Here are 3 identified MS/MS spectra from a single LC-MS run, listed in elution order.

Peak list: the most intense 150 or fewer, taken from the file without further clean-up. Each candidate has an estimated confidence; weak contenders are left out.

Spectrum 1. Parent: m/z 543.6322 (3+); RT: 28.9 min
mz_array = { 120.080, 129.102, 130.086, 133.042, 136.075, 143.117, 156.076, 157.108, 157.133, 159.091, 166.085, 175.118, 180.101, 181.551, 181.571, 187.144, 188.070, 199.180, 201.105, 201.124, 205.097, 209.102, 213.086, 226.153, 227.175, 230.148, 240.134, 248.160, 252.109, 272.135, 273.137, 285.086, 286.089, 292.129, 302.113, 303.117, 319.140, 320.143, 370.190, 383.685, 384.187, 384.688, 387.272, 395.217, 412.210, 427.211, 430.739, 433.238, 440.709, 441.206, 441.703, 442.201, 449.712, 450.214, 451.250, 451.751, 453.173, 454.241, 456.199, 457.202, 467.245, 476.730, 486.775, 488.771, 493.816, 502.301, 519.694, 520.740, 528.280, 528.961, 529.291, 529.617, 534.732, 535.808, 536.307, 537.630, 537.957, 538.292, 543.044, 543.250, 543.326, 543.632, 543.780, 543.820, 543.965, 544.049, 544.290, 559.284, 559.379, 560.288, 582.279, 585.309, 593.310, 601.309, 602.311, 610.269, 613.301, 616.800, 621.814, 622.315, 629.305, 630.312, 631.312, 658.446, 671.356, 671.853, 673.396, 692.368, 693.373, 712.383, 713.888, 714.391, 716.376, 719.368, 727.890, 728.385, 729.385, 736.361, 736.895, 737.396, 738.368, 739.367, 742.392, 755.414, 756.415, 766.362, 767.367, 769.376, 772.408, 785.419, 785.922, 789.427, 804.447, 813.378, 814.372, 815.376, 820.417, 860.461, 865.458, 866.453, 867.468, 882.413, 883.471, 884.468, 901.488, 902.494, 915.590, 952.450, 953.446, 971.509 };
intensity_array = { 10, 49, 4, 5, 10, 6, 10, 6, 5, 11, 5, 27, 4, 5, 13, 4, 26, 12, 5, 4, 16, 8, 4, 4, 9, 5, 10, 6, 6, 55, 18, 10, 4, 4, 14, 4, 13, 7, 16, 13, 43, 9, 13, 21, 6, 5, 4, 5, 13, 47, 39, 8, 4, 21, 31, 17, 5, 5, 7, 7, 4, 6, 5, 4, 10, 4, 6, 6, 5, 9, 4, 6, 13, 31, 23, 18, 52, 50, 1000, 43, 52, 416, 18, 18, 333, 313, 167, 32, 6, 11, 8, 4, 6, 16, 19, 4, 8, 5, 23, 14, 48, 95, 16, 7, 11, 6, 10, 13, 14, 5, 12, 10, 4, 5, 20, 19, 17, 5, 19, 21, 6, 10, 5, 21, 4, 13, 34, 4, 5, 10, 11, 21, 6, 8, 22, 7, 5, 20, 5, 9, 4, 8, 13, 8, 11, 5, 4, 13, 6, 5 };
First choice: RSTVDAVQGGRDVLR - high
Calculated monoisotopic mass: 1627.8754 Da
Fragment assignments:
157.108 y1-H2O
175.118 y1
387.272 y3
502.301 y4
535.808 y10 2+
536.307 y10 2+ isotope
537.630 parent-H2O 3+
537.957 parent-NH3 3+
538.292 parent-NH3 3+ isotope
543.632 parent 3+
543.965 parent 3+ isotope
559.284 b5
560.288 b5 isotope
613.301 b6-NH3
621.814 b12 2+
622.315 b12 2+ isotope
630.312 b6
631.312 b6 isotope
671.356 b13 2+
671.853 b13 2+ isotope
693.373 y13 2+
719.368 b14-NH3 2+
727.890 b14 2+
728.385 b14 2+ isotope
736.895 y14 2+
737.396 y14 2+ isotope
755.414 y7-NH3
756.415 y7-NH3 isotope
883.471 y8-NH3
884.468 y8-NH3 isotope

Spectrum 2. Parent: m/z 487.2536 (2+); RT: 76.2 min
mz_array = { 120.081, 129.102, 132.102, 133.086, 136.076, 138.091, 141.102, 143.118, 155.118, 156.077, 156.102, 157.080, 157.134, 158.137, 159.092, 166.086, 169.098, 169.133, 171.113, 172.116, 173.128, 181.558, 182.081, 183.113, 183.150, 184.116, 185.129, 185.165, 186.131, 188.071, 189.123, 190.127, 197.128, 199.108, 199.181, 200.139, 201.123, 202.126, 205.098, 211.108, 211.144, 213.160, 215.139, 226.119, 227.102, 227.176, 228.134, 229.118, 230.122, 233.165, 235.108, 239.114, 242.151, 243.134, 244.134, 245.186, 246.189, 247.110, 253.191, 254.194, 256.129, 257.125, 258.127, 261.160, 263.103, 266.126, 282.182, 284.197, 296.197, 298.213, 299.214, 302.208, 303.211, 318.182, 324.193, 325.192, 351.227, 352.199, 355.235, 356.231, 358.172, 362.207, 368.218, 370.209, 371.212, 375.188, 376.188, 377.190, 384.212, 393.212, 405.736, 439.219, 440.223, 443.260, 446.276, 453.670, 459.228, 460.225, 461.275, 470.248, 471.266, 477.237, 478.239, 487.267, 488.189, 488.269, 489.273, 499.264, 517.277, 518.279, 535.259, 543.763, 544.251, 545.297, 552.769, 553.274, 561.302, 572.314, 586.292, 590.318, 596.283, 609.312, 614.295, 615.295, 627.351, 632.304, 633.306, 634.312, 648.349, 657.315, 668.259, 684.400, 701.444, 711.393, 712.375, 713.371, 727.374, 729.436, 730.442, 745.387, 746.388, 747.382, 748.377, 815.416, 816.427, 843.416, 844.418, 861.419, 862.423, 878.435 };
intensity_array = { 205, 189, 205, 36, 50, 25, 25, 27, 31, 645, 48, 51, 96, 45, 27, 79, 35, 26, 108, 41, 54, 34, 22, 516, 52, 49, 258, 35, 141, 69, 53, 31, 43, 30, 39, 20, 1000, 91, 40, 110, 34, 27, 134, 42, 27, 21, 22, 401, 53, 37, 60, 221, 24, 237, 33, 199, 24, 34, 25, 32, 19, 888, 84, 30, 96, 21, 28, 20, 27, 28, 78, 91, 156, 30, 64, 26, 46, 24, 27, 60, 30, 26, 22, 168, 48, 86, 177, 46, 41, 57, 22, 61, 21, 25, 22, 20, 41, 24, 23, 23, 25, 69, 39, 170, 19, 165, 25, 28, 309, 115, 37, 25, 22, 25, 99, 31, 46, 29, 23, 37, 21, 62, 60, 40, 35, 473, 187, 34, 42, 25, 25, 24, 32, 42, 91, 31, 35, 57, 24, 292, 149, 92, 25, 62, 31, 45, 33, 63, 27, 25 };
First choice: EVLDFITH - high
Calculated monoisotopic mass: 972.4916 Da
Fragment assignments:
120.081 imm F
156.077 y1
157.080 y1 isotope
185.165 VL-CO internal
197.128 IT-H2O internal
201.123 a2
202.126 a2 isotope
211.108 b2-H2O
213.160 VL internal
215.139 IT internal
229.118 b2
230.122 b2 isotope
233.165 FI-CO internal
235.108 DF-CO internal
239.114 y2-H2O
257.125 y2
258.127 y2 isotope
261.160 FI internal
263.103 DF internal
324.193 b3-H2O
352.199 y3-H2O
362.207 FIT internal
370.209 y3
371.212 y3 isotope
376.188 LDF internal
377.190 LDF internal isotope
439.219 b4-H2O
440.223 b4-H2O isotope
477.237 DFIT internal
478.239 DFIT internal isotope
489.273 LDFI internal
499.264 y4-H2O
517.277 y4
518.279 y4 isotope
586.292 b5-H2O
614.295 y5-H2O
615.295 y5-H2O isotope
632.304 y5
633.306 y5 isotope
634.312 y5 2nd isotope
727.374 y6-H2O
745.387 y6
746.388 y6 isotope

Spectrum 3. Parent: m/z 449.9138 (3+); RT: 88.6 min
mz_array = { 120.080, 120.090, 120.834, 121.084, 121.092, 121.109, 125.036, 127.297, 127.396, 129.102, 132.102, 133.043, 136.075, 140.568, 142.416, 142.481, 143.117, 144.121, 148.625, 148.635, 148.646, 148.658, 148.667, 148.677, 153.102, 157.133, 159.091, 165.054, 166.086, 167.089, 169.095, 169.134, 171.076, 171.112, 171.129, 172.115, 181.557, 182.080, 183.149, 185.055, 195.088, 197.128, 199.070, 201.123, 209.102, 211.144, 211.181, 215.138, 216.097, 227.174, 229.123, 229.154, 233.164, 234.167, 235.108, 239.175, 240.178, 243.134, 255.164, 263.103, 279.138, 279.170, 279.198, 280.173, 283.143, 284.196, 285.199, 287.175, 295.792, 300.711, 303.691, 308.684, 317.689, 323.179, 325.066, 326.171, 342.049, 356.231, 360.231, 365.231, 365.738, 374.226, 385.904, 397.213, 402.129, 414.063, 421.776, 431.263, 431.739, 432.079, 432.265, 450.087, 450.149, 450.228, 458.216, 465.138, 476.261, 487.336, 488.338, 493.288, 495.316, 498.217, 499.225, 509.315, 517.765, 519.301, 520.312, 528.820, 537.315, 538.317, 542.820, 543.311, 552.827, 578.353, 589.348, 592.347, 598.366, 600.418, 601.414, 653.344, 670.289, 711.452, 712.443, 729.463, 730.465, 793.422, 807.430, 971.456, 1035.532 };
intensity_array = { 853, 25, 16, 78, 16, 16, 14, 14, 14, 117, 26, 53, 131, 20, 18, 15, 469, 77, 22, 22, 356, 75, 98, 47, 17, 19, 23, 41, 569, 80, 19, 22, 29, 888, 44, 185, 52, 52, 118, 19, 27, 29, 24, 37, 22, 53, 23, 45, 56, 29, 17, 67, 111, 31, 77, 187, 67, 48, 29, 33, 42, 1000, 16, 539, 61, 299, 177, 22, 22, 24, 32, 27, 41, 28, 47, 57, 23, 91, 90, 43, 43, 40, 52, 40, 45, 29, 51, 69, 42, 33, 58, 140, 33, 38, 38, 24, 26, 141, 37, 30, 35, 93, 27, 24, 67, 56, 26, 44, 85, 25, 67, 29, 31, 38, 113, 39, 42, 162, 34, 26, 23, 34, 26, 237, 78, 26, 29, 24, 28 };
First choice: NEDFIEIARKL - high
Calculated monoisotopic mass: 1346.7194 Da
Fragment assignments:
120.080 imm F
121.084 imm F isotope
132.102 y1
216.097 a2
300.711 y5 2+
356.231 y6-H2O 2+
365.231 y6 2+
421.776 y7 2+
487.336 y4
488.338 y4 isotope
495.316 y8 2+
552.827 y9 2+
600.418 y5
711.452 y6-H2O
712.443 y6-NH3
729.463 y6
730.465 y6 isotope

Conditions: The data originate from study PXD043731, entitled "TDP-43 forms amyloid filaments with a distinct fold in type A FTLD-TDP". Sample organism: Homo sapiens. The study determines cryo-EM structures of assembled TDP-43 filaments from prefrontal cortex of individuals with type A FTLD-TDP. Mass spectrometry of the sarkosyl-insoluble, pronase-treated filament fraction was used to identify post-translational modifications of assembled TDP-43. The two runs are STAGE-tip fractions of chymotryptic digests; there is no control group. The protease used was chymotrypsin. Note that the data were acquired on Orbitrap Eclipse with HCD fragmentation.